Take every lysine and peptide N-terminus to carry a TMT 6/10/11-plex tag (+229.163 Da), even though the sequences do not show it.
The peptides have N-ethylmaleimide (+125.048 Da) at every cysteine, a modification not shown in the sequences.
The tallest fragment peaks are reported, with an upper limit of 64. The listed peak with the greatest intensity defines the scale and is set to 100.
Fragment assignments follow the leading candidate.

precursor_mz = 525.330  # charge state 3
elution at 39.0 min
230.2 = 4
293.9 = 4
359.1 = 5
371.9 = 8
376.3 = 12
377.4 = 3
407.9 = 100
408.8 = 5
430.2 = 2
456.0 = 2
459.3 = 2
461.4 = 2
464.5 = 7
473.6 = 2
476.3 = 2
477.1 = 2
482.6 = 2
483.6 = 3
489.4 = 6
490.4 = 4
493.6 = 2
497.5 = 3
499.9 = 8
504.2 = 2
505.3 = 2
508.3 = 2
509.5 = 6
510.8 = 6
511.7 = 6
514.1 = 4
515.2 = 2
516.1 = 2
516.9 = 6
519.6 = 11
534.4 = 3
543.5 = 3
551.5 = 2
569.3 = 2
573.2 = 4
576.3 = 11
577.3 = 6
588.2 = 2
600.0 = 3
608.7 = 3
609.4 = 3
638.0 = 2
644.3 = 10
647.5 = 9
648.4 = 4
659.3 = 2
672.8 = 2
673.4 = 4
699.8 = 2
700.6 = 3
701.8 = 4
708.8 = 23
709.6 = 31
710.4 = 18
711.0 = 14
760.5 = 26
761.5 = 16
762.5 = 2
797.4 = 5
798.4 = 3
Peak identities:
376.3 → y1 +K
489.4 → y2 +L
576.3 → y3 +S
647.5 → y4 +A
760.5 → y5 +L
430.2 → b2 +AE
407.9 → b5++ +RLD
371.9 → y5-H2O++
569.3 → b3-NH3
519.6 → precursor-H2O+++
377.4 → y1 isotope
648.4 → y4 isotope
761.5 → y5 isotope
Assignment: AERLDLASLK, probability 0.99
Modified residues: only the fixed ones | Theoretical neutral mass: 1572.9605 Da | Share of listed intensity explained: 45% | Bond coverage: 6 of 9 | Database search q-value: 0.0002 | Protein's organism: Mus musculus | Observed mass: 1572.968 Da | Order taken from the database: A1-E2, R3-D5

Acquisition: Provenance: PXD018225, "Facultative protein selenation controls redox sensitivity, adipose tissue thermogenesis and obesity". This sample is of Mus musculus origin. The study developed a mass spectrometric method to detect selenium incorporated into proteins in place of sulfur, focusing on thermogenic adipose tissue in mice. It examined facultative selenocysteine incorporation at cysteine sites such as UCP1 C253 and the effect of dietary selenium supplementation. Peptides were generated by digestion with trypsin. Spectra were recorded on LTQ Orbitrap Velos using CID fragmentation. Fragment masses are of low resolution, good to about 0.5 m/z.